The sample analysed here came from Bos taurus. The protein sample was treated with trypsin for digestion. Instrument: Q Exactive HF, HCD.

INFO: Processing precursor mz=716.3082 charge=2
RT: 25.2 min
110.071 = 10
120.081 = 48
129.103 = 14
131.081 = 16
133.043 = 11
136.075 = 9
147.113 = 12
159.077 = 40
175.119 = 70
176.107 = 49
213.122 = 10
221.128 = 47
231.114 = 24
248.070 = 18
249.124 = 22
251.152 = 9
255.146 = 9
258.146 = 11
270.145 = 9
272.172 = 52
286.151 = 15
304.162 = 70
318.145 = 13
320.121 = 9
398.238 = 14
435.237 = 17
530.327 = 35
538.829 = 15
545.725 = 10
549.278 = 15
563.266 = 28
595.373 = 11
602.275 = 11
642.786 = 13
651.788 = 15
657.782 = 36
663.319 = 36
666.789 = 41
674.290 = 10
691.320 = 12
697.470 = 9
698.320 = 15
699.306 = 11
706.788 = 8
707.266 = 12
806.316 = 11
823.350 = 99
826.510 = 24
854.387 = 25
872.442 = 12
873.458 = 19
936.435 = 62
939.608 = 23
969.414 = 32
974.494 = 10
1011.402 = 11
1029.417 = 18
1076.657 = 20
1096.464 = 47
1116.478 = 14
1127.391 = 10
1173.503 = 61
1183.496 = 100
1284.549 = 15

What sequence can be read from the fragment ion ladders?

The precursor has m/z 716.3082 and charge 2+, which gives a neutral mass of 1430.602 Da.

y ions, from the C-terminus, starting at water plus a proton (19.018):
y1 175.119: +156.101 = R
y2 272.172: +97.053 = P
y3 435.237: +163.065 = Y
y4 549.278: +114.041 = N
y5 663.319: +114.041 = N
y6 823.350: +160.031 = C(+57.02)
y7 936.435: +113.085 = L/I
y8 1096.464: +160.029 = C(+57.02)
y9 1183.496: +87.032 = S
y10 1284.549: +101.053 = T
From the last y ion up to MH+: 147.06 = F

Result: FTSC(cam)LC(cam)NNYPR, 1430.607 Da (calculated). The masses do not tell L from I, so that choice is not read from the ladders.

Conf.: firm, 99%
Interpreted peaks:
175.119	y1
272.172	y2
435.237	y3
549.278	y4
663.319	y5
823.350	y6
936.435	y7
1096.464	y8
1183.496	y9
1284.549	y10
249.124	b2
255.146	y2-NH3
231.114	b2-H2O
318.145	b3-H2O
221.128	a2
248.070	internal SC(cam)
120.081	imm. F
133.043	imm. C(cam)
136.075	imm. Y
Another precursor seems to contribute: SAVGFDYQGETEK, 2+, precursor 715.82. Ions: y1 147.113, b2 159.077, b3 258.146, y5 563.266, y7 854.387, y8 969.414, y9 1116.478, y10 1173.503